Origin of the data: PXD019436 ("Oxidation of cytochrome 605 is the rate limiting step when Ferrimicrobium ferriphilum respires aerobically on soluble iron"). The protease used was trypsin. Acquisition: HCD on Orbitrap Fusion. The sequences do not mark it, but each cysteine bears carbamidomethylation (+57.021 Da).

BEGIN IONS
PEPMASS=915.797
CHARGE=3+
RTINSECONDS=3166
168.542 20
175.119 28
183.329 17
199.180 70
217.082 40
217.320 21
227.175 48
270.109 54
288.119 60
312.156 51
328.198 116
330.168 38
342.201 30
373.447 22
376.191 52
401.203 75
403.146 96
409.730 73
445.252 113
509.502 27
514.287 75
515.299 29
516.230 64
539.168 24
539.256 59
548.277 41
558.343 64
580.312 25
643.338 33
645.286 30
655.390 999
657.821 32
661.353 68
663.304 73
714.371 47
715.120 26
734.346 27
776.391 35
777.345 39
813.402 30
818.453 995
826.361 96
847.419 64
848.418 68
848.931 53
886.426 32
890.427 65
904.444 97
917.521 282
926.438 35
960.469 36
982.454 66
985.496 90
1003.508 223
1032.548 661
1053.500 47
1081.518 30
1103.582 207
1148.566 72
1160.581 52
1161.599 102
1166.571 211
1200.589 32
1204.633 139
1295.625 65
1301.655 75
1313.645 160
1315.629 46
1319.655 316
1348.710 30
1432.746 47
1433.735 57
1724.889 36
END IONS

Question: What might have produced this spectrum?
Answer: ILDTAFDAGVYFIDTADVYPLGGGVR
Probability correct: 99%

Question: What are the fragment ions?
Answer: 175.119 (y1); 445.252 (y5); 558.343 (y6); 655.390 (y7); 328.198 (y7(2+)); 818.453 (y8); 409.730 (y8(2+)); 917.521 (y9); 1032.548 (y10); 1103.582 (y11); 1204.633 (y12); 1319.655 (y13); 1432.746 (y14); 985.496 (y19(2+)); 227.175 (b2); 342.201 (b3); 514.287 (b5); 661.353 (b6); 776.391 (b7); 847.419 (b8); 904.444 (b9); 1003.508 (b10); 1166.571 (b11); 1313.645 (b12); 1301.655 (y13-H2O); 643.338 (b6-H2O); 886.426 (b9-H2O); 1148.566 (b11-H2O); 1295.625 (b12-H2O); 199.180 (a2); 217.082 (internal DT); 270.109 (internal DTA-H2O); 288.119 (internal DTA); 312.156 (internal LDT-H2O); 330.168 (internal LDT); 401.203 (internal LDTA); 403.146 (internal DTAD); 848.418 (b8+i)